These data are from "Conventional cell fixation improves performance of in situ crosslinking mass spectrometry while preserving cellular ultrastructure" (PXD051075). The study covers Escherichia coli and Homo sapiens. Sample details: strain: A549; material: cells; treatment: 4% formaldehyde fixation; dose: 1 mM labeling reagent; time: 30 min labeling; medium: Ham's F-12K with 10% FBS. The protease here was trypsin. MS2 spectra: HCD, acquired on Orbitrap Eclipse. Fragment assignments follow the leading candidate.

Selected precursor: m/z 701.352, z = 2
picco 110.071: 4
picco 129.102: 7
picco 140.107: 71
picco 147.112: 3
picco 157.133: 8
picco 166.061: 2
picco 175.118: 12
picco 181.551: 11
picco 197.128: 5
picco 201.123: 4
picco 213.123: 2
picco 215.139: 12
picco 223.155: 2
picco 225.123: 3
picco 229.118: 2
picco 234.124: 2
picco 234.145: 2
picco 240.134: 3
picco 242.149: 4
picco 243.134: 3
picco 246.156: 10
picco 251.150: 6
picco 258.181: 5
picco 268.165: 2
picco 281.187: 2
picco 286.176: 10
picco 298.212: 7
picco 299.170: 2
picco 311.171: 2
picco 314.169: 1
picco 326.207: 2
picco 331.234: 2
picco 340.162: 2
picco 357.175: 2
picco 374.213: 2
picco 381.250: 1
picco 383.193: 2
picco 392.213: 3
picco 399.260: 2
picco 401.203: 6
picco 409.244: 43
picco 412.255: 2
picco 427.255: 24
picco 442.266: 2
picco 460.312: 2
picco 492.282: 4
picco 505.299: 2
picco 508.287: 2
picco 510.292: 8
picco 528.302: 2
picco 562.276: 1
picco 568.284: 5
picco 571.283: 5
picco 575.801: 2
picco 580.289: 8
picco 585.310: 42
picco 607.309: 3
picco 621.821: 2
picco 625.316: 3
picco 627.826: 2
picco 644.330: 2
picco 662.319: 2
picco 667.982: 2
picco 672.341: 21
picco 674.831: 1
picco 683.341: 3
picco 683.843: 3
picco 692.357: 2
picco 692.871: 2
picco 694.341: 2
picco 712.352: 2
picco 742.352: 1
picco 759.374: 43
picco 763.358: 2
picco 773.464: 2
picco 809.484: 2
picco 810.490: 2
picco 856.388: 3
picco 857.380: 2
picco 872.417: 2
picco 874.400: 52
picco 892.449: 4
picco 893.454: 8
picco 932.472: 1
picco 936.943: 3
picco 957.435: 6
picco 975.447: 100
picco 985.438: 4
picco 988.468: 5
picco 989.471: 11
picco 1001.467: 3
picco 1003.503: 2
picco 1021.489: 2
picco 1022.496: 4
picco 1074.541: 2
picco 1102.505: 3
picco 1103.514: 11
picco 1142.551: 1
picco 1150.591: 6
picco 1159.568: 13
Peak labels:
  975.447 y9
  874.400 y8
  409.244 b3-H2O
  759.374 y7
  585.310 y5
  427.255 b3
  672.341 y6
  1159.568 y10
  175.118 y1
  215.139 a2
  246.156 y2
  286.176 K[+56.0262]T internal
  510.292 b4-H2O
  580.289 y10^2+
  298.212 LK[+56.0262] internal
  957.435 y9-H2O
  401.203 K[+56.0262]TD internal
  571.283 y10-H2O^2+
  568.284 y5-NH3
  258.181 K[+56.0262]T-CO internal
  856.388 y8-H2O
  625.316 b5-H2O
  243.134 b2
  225.123 b2-H2O
  268.165 K[+56.0262]T-H2O internal
  374.213 y3
  857.380 y8-NH3
  340.162 PNQ internal
  383.193 K[+56.0262]TD-H2O internal
  528.302 b4
  627.826 y11-H2O^2+
  712.352 b6-H2O
  399.260 a3
  742.352 y7-NH3
  1142.551 y10-NH3
Possible peptides:
  ELK[+56.0262]TDSSPNQAR [0.90]
Modifications: propionylation on K3; Share of listed intensity explained: 63%; Backbone bonds with an ion: 9 of 11; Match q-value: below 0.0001; Observed mass: 1400.689 Da; Residues the ladder does not order: E1-L2, P8-N9